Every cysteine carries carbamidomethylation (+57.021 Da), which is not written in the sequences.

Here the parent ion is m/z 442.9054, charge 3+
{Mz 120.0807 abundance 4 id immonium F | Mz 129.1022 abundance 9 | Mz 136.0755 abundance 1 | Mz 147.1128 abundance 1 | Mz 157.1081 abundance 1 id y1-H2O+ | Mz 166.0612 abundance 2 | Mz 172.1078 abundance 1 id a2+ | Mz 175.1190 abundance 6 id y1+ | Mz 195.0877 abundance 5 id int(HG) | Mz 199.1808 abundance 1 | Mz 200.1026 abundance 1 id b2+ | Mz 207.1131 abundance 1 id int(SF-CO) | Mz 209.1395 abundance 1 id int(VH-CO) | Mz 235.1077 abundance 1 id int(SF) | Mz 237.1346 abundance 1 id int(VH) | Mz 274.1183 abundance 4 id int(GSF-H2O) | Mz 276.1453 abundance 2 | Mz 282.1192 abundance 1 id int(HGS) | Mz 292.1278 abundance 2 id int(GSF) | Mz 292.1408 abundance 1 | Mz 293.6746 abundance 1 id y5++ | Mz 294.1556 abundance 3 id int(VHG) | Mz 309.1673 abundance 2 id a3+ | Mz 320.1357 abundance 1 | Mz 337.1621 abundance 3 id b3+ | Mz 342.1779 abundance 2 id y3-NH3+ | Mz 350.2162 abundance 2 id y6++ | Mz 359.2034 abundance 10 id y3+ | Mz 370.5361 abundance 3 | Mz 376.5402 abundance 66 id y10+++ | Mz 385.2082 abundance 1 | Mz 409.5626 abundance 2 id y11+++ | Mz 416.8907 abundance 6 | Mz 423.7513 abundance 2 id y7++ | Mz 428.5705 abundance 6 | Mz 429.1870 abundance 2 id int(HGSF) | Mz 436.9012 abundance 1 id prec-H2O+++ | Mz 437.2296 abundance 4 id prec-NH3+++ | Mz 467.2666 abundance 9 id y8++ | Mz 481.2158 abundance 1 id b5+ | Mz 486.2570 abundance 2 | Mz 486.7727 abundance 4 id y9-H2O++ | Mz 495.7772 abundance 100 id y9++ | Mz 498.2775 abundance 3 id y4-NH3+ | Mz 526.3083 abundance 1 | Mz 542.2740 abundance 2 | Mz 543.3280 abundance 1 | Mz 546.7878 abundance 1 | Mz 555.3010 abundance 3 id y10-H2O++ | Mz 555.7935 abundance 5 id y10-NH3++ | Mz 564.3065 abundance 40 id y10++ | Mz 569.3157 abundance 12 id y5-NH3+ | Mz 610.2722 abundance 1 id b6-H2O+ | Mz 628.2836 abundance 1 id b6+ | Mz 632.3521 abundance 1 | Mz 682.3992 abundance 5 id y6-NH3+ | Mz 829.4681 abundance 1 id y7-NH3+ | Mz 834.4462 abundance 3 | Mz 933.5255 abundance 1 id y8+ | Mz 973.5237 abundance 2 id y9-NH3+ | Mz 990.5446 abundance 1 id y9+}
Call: (carb)-GVHGSFLARPSR
Match confidence: 0.99
Modifications: carbamylation on the N-terminus | Molecular formula: C57H91N21O16 | Organism: Homo sapiens | Stretches of unproven order: A8-R9, P10-S11

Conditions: This one is from Homo sapiens. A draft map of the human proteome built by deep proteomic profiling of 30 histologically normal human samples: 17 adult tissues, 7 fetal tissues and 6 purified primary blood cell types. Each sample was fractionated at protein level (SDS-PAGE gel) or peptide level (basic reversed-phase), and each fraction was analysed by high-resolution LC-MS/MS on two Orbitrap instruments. Recorded for this sample: clinical group: histologically normal; time: adult; material: natural killer cells; extract: basic reversed-phase peptide fractionation; method: basic reversed-phase fractionation, LTQ Orbitrap Elite; fraction: 03. The proteins underwent trypsin digestion. Ions fragmented via HCD.